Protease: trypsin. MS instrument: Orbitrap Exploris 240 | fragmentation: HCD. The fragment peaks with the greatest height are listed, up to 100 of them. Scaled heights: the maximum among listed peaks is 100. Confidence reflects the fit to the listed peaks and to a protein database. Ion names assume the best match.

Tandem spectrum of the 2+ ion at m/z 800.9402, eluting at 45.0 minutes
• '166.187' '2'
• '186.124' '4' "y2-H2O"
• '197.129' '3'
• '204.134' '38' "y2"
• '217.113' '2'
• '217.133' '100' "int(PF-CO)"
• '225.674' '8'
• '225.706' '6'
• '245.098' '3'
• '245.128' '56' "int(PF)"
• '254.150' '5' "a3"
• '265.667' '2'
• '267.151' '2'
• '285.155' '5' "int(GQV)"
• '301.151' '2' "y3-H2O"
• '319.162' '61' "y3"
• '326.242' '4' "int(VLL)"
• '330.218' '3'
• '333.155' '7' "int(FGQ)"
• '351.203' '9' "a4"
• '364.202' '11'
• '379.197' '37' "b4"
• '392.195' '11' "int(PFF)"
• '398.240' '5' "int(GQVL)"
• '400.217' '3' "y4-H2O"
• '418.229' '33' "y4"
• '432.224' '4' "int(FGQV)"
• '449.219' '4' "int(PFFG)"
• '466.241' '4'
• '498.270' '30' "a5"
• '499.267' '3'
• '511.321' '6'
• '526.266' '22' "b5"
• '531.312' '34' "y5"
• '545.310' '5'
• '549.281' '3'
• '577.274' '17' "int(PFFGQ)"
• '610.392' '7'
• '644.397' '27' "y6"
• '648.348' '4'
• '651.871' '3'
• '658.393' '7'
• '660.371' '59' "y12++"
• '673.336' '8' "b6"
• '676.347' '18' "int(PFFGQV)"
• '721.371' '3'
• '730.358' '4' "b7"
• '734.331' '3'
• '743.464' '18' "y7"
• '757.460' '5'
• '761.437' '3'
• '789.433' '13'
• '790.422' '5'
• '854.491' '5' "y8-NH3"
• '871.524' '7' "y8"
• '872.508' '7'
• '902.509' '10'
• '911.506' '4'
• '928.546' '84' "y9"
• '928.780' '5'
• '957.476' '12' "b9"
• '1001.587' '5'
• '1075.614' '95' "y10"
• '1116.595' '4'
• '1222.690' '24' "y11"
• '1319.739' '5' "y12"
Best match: [-17.0265]-QGIPFFGQVLLVDGK
Probability: 99%
Precursor mass error: -0.1 ppm | Explained intensity: 85% | Cleavages seen: 11 of 14 | Order taken from the database: Q1-I3, G14-K15